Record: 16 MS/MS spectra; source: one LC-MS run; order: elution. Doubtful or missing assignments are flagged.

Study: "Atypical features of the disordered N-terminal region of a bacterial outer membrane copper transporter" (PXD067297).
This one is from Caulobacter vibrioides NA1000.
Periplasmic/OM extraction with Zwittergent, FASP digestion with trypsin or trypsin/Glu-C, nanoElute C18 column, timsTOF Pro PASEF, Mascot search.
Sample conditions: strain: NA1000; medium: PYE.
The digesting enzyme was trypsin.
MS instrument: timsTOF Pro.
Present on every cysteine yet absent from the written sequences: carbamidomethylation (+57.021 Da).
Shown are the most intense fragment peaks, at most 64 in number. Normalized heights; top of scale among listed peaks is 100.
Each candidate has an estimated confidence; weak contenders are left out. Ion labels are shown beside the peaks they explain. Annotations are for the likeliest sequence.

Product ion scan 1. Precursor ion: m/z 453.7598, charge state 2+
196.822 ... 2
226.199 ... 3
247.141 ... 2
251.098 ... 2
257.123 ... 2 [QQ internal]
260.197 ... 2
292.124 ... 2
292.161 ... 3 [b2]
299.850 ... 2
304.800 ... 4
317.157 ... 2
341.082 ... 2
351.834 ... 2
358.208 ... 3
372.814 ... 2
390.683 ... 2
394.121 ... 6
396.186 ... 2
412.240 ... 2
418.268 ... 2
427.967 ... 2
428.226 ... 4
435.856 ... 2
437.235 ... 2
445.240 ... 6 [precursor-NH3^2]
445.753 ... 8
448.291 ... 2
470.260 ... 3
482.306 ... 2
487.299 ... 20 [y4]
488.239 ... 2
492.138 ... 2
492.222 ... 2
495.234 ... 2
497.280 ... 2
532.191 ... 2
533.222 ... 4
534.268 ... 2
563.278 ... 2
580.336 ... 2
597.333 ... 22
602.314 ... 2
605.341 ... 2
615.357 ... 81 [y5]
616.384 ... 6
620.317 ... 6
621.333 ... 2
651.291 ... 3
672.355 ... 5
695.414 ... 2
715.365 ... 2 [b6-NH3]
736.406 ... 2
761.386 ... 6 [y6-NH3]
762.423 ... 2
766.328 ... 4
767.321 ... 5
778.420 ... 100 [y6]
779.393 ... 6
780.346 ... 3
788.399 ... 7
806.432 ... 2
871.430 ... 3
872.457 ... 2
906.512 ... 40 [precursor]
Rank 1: KYQQLAR
Match confidence: 55%
Close rivals: none in contention
Measured neutral mass: 905.505 Da

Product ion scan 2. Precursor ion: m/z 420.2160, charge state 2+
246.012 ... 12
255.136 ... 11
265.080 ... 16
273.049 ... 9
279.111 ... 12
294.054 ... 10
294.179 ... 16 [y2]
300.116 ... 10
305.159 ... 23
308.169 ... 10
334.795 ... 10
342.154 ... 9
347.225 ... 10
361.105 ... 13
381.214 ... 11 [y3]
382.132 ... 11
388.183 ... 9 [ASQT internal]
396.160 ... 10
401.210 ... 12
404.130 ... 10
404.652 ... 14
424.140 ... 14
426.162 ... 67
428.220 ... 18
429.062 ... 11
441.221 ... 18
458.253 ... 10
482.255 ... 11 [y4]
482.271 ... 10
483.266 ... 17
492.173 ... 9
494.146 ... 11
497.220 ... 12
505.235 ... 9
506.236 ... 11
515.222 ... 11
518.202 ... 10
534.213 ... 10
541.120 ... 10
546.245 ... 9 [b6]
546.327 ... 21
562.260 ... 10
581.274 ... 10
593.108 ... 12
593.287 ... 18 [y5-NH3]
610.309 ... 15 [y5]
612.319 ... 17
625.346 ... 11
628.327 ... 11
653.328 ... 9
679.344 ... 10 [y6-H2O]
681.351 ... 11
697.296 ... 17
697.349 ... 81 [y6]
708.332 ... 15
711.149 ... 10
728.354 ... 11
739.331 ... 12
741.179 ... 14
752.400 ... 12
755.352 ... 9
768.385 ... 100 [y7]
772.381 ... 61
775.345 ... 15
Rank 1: AASQTSFK
Match confidence: 99%
Close rivals: none in contention
Modified residues: none | Precursor error: -1.2 ppm | Measured neutral mass: 838.417 Da | Cleavage: one end was not made by the enzyme | Stretches of unproven order: F7-K8

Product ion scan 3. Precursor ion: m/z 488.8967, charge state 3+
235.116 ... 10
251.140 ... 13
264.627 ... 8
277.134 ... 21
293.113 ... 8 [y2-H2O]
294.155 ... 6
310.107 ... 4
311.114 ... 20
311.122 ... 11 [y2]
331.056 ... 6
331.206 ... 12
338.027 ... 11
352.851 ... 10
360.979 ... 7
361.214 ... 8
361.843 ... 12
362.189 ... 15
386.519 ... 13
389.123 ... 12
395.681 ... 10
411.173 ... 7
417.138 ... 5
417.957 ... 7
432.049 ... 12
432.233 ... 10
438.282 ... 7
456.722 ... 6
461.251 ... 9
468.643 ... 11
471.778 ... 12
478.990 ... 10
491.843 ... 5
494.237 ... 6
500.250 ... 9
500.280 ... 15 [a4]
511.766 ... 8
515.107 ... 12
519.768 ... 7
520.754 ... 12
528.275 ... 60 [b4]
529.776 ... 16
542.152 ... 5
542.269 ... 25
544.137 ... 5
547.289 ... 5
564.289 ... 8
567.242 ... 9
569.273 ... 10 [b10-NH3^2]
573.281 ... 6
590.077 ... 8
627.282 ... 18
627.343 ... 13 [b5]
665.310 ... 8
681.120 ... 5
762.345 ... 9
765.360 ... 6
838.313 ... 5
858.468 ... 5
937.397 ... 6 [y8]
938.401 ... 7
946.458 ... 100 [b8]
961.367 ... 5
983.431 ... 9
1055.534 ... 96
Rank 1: RHPHVFGDHAYE
Match confidence: 75%
Close rivals: none in contention
Measured neutral mass: 1463.668 Da

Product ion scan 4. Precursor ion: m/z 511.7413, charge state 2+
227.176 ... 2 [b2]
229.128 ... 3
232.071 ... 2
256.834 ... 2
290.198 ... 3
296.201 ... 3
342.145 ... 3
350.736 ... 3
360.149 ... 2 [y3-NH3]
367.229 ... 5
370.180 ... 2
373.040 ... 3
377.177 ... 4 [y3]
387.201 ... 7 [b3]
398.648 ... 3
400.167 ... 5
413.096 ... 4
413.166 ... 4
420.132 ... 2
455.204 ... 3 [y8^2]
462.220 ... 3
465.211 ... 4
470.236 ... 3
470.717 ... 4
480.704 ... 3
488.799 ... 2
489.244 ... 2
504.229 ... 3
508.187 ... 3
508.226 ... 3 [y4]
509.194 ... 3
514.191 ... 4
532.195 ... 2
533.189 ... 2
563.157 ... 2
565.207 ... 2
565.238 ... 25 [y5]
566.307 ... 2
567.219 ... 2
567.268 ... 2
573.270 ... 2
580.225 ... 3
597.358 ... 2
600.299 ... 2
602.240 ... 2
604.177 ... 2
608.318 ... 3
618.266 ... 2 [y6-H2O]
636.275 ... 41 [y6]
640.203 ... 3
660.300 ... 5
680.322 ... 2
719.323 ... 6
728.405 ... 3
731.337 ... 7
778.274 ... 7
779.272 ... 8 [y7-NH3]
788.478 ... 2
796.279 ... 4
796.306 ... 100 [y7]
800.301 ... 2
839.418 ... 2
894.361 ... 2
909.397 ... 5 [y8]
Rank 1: LICAGMSDR
Match confidence: 99%
Close rivals: none in contention
Modified residues: only the fixed ones | Precursor error: -0.4 ppm | Measured neutral mass: 1021.468 Da | Cleavage: one end was not made by the enzyme | Stretches of unproven order: S7-R9

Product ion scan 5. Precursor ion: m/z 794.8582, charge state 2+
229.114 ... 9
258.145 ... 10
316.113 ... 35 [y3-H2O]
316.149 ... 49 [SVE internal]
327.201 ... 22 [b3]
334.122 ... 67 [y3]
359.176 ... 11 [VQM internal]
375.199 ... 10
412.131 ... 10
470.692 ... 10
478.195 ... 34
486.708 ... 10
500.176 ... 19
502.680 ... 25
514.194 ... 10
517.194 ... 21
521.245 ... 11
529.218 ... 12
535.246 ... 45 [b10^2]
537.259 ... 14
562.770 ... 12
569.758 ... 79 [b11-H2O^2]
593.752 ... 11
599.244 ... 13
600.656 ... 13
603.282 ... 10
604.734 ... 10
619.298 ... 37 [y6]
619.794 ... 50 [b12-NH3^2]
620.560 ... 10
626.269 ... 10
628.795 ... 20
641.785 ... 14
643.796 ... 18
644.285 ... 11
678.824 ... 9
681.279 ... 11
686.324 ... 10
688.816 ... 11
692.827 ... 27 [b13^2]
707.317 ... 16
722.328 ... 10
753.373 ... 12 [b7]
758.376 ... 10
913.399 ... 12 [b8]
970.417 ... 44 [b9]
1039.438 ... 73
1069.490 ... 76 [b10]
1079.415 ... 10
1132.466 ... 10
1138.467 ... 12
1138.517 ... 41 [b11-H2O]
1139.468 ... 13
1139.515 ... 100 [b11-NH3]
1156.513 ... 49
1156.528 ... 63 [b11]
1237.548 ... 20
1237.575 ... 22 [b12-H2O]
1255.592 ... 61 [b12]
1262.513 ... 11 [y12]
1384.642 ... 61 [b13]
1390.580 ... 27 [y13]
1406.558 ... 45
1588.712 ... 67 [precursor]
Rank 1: VVQMAHSCGVSVEGE
Match confidence: 99%
Close rivals: none in contention
Modified residues: only the fixed ones | Precursor error: -0.2 ppm | Measured neutral mass: 1587.702 Da | Cleavage: one end was not made by the enzyme | Stretches of unproven order: M4-S7, G14-E15

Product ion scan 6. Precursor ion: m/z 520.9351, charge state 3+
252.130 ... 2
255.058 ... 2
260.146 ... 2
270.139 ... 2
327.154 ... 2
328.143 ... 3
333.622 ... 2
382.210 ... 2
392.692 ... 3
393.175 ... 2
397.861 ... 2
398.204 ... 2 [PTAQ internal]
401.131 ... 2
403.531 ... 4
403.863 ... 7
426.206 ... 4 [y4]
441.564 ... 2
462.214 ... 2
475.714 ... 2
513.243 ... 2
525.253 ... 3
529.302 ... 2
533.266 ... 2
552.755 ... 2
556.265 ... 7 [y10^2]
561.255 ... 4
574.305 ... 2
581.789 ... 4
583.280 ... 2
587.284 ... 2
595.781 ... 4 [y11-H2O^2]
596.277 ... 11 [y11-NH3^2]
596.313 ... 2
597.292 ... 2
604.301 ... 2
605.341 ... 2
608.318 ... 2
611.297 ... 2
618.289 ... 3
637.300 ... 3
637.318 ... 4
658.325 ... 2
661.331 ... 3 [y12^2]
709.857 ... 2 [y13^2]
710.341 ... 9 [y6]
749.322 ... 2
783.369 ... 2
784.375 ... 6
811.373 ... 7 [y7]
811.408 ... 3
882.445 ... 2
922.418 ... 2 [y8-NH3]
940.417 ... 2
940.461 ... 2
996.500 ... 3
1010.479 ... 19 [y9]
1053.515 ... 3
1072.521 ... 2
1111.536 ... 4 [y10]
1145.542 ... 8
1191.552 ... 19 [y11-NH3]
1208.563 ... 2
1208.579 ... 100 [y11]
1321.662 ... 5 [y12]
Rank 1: AAPIPTAQTHFVNGH
Match confidence: 99%
Close rivals: none in contention
Modified residues: none | Precursor error: -0.6 ppm | Measured neutral mass: 1559.783 Da | Cleavage: one end was not made by the enzyme | Stretches of unproven order: A7-Q8, H10-F11, V12-H15

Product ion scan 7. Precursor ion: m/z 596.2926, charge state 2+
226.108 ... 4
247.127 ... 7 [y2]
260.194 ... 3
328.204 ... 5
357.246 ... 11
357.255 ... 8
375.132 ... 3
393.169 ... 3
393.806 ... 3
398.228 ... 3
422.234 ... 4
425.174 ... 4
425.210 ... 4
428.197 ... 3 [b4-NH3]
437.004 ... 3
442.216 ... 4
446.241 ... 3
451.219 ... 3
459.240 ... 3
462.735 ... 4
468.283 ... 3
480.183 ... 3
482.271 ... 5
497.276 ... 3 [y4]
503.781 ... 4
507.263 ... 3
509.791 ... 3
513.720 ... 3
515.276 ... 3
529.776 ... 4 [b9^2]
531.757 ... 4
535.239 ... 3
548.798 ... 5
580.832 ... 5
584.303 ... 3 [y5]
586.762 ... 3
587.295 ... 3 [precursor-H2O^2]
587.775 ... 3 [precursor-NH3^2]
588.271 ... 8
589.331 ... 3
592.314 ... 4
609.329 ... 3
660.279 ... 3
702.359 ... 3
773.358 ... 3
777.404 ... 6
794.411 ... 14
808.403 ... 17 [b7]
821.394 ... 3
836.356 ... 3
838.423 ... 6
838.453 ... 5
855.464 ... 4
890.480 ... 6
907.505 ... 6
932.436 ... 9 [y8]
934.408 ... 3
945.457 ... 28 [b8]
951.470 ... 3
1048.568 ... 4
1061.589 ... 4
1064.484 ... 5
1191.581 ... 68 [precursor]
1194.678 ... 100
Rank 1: KMGQYSLHLD
Match confidence: 99%
Close rivals: none in contention
Modified residues: none | Precursor error: -4.0 ppm | Measured neutral mass: 1190.571 Da | Cleavage: one end was not made by the enzyme | Stretches of unproven order: K1-M2, G3-Y5

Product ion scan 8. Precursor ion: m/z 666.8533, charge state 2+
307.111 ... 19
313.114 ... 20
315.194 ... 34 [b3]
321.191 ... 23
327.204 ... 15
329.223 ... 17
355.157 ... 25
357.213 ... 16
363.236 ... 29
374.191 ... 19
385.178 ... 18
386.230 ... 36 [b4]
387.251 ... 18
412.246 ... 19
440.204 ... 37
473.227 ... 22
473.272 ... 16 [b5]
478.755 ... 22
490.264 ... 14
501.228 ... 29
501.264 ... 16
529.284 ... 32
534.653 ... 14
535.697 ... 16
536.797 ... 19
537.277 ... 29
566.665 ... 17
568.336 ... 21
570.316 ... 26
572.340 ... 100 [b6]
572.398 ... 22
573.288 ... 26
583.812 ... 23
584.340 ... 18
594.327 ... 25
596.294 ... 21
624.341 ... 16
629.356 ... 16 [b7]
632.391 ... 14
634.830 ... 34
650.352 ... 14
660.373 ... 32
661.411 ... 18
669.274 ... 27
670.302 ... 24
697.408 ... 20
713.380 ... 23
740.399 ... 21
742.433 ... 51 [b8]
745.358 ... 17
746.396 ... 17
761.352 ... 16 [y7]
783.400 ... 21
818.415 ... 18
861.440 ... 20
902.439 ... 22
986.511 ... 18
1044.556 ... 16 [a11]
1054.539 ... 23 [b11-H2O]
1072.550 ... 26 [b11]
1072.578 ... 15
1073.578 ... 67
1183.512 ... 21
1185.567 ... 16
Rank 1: SKVASVGLDSQIE
Match confidence: 70%
Close rivals: none in contention
Measured neutral mass: 1331.692 Da

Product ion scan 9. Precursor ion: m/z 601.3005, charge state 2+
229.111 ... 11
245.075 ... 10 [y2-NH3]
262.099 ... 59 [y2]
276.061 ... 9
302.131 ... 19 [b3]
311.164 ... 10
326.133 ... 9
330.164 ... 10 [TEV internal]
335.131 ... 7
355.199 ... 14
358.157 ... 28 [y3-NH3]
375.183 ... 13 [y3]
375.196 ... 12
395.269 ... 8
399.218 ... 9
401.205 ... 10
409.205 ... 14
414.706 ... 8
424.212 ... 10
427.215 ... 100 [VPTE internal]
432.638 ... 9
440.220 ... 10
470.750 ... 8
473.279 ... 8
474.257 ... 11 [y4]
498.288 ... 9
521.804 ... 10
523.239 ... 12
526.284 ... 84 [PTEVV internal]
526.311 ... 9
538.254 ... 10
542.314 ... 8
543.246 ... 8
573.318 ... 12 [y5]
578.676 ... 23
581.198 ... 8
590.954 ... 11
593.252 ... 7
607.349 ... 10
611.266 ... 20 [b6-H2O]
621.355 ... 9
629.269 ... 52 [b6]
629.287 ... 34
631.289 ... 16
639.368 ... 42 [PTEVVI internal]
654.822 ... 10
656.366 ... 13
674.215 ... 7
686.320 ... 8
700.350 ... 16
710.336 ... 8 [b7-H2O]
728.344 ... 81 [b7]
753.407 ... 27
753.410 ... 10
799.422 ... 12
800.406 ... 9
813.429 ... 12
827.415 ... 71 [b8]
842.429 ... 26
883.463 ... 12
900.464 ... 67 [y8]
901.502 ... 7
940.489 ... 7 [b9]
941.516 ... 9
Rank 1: SDVPTEVVINE
Match confidence: 99%
Close rivals: none in contention
Modified residues: none | Precursor error: -0.8 ppm | Measured neutral mass: 1200.586 Da | Cleavage: one end was not made by the enzyme | Stretches of unproven order: S1-V3, P4-E6, N10-E11

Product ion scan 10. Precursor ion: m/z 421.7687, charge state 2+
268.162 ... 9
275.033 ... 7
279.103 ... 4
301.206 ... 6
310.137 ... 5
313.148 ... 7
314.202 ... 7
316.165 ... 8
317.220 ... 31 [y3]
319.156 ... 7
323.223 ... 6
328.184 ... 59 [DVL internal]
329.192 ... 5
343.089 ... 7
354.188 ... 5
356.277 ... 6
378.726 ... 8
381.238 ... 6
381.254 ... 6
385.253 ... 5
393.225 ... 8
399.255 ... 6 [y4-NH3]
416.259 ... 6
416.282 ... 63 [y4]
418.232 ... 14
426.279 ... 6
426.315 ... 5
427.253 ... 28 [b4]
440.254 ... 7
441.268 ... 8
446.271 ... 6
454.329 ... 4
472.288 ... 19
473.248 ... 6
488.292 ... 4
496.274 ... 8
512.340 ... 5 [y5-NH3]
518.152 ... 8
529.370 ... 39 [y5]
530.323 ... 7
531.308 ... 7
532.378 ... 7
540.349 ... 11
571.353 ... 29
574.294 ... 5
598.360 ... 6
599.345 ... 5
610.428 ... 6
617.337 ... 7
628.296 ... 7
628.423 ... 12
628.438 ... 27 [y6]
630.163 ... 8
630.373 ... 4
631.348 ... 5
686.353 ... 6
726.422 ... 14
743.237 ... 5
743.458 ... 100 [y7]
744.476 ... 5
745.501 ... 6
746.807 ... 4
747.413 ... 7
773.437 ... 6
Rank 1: VDVLVLGK
Match confidence: 99%
Close rivals: none in contention
Modified residues: none | Precursor error: -5.3 ppm | Measured neutral mass: 841.523 Da | Cleavage: one end was not made by the enzyme | Stretches of unproven order: L6-K8

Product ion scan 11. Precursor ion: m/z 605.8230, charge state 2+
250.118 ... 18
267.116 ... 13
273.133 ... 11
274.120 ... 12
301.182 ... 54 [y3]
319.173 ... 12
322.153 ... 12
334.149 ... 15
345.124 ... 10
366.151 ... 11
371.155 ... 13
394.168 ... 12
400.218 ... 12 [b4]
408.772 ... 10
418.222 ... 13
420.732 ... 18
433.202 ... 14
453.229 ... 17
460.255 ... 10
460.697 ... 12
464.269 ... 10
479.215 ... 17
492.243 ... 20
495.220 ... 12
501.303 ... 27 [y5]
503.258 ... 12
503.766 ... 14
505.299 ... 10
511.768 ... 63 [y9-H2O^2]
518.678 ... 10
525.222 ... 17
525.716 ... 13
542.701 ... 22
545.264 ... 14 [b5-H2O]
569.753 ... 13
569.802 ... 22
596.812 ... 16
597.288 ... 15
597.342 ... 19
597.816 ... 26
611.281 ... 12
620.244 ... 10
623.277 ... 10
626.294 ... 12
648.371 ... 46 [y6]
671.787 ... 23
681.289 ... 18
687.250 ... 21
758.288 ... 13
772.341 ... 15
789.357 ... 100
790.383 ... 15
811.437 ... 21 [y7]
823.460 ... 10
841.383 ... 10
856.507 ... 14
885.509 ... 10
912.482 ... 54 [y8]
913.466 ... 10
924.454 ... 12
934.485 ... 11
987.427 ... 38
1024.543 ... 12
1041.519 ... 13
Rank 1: GLQTYFTVGPK
Match confidence: 99%
Close rivals: none in contention
Modified residues: none | Precursor error: -6.5 ppm | Measured neutral mass: 1209.631 Da | Cleavage: one end was not made by the enzyme | Stretches of unproven order: G1-Q3, T7-V8, G9-K11

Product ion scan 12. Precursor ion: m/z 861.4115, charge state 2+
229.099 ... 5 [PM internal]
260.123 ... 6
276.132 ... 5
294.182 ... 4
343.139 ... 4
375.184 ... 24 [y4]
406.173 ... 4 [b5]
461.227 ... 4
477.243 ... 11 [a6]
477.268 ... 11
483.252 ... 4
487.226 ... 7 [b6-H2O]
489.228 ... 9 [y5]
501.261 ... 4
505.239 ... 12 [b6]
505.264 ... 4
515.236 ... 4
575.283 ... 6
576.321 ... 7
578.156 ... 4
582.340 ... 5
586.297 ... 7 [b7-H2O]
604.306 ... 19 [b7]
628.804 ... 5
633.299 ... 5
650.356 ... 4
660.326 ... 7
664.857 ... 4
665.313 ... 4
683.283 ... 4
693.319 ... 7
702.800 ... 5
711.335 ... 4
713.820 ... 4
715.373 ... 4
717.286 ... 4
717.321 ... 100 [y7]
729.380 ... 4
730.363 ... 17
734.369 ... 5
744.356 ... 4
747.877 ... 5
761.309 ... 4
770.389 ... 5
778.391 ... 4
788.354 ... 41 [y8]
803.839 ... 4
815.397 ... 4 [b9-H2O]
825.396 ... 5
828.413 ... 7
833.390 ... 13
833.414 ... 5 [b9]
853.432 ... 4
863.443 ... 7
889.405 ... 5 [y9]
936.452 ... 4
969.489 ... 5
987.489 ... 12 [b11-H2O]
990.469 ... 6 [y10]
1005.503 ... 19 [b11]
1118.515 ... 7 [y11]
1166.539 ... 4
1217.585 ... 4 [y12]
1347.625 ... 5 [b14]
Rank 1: GGAGYVVQTTAPMNIGGE
Match confidence: 99%
Close rivals: none in contention
Modified residues: none | Precursor error: -0.3 ppm | Measured neutral mass: 1720.808 Da | Cleavage: one end was not made by the enzyme | Stretches of unproven order: G1-Y5, P12-M13, I15-E18

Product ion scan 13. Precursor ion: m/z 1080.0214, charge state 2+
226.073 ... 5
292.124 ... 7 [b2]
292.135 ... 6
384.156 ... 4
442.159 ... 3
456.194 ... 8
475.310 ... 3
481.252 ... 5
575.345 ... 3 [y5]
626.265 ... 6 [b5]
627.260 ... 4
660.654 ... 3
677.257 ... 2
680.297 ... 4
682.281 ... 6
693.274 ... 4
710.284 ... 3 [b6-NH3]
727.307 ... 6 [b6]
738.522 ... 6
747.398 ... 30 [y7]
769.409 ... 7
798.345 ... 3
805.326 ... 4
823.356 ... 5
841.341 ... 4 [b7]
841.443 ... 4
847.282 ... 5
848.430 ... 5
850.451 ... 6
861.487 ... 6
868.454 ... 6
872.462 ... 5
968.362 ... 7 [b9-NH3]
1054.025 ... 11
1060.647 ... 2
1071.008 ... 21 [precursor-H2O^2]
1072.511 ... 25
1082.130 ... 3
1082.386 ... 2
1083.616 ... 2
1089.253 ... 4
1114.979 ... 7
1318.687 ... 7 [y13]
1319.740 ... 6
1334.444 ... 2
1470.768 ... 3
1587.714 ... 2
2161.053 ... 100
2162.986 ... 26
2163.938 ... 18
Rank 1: YQYGNTNGSNSLLGDTSLVR
Match confidence: 80%
Close rivals: none in contention
Measured neutral mass: 2158.028 Da

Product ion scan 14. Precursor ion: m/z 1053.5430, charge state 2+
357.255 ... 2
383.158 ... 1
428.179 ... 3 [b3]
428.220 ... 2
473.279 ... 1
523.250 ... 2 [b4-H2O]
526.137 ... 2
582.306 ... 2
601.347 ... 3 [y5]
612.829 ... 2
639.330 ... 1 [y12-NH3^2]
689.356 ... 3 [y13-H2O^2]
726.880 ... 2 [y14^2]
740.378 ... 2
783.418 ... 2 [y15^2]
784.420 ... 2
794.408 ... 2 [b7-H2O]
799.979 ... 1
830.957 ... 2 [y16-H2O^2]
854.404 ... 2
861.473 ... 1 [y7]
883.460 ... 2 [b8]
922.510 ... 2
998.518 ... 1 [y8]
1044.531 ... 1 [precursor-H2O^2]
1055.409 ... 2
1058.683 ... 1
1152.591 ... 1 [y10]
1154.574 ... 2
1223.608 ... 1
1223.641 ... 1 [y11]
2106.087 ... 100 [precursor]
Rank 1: TYYLIGTAAGPHPYPVMVR
Match confidence: 90%
Close rivals: none in contention
Modified residues: none | Precursor error: -2.5 ppm | Measured neutral mass: 2105.071 Da | Cleavage: one end was not made by the enzyme | Stretches of unproven order: T1-Y3, G6-A8, G10-P11, P13-Y14, P15-R19

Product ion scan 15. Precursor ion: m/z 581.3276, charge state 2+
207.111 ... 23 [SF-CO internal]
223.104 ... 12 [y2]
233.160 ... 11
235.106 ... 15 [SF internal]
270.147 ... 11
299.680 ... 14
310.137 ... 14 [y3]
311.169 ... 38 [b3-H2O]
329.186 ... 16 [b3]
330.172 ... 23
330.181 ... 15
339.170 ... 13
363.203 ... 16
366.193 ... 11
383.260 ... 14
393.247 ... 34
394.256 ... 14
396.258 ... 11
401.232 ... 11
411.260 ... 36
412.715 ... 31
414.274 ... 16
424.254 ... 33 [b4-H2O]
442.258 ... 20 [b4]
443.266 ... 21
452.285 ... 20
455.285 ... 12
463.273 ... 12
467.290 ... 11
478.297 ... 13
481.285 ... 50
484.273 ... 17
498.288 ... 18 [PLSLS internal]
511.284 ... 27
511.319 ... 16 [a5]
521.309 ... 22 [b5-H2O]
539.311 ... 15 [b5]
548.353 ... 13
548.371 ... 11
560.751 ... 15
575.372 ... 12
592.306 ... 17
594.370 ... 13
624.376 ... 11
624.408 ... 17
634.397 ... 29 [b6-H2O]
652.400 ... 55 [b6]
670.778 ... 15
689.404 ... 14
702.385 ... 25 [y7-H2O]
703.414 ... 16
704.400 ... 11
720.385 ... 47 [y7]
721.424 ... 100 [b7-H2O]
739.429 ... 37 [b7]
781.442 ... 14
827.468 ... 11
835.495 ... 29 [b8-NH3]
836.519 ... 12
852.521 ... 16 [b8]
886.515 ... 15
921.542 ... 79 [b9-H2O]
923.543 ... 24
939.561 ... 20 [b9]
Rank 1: LQSLPLSLSFG
Match confidence: 99%
Close rivals: none in contention
Modified residues: none | Precursor error: -3.0 ppm | Measured neutral mass: 1160.641 Da | Cleavage: one end was not made by the enzyme | Stretches of unproven order: L1-S3, F10-G11

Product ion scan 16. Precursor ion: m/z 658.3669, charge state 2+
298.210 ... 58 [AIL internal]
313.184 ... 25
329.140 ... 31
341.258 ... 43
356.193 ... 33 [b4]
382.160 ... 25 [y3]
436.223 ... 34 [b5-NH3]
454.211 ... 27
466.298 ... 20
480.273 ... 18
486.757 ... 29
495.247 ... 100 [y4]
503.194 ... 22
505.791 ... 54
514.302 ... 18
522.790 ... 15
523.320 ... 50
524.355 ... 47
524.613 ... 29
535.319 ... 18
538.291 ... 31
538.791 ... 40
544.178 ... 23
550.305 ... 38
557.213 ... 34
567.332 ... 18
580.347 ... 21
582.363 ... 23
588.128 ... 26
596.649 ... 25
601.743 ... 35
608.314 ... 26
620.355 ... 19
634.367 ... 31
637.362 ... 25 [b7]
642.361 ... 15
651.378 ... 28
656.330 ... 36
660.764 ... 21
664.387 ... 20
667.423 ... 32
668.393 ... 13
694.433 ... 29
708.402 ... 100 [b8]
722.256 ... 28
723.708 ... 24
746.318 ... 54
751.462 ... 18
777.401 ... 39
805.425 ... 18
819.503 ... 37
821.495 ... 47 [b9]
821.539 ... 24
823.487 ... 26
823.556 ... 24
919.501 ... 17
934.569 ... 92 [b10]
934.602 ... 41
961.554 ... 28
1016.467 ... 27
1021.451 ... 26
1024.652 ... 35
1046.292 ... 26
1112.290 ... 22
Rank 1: GLANPLAAILSFE
Match confidence: 70%
Close rivals: none in contention
Measured neutral mass: 1314.719 Da